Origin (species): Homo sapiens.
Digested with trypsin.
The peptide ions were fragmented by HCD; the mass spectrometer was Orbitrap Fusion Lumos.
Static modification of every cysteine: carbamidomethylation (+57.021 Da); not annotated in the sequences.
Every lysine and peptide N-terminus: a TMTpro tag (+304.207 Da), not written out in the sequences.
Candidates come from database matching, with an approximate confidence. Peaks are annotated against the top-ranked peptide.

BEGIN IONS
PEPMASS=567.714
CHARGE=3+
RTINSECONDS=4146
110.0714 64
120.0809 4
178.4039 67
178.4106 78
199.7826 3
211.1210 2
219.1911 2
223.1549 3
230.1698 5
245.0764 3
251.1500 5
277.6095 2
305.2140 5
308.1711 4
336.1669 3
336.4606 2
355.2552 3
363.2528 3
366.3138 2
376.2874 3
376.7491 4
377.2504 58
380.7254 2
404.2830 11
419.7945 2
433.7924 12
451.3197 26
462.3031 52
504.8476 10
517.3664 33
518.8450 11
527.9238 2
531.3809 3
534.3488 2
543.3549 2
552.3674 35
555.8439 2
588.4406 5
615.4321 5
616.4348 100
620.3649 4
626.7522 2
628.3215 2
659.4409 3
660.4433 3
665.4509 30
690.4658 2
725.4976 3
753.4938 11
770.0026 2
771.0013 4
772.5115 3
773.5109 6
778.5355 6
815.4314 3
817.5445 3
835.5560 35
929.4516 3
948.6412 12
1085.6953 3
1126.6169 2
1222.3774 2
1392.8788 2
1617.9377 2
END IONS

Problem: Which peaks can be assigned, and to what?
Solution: y1 at 451.3197, y2 at 552.3674, y3 at 665.4509, y4 at 778.5355, y5 at 835.5560, y6 at 948.6412, y7 at 1085.6953, y7(2+) at 543.3549, b1 at 404.2830, b2 at 517.3664, b3 at 616.4348, b4 at 753.4938, b4(2+) at 377.2504, b5(2+) at 433.7924, b6(2+) at 462.3031, b7(2+) at 518.8450, y5-H2O at 817.5445, a1 at 376.2874, a3 at 588.4406, a4 at 725.4976, int(HL-CO) at 223.1549, int(HL) at 251.1500, int(HLG) at 308.1711, imm(H) at 110.0714, whole tag at 305.2140

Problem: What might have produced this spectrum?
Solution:
  VLVHLGLLTK | 99%

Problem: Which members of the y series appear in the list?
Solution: y1, y2, y3, y4, y5, y6 and y7.

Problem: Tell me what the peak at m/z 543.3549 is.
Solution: m/z 543.3549 is identified as y7(2+), representing the last 7 residues (HLGLLTK), charge 2+.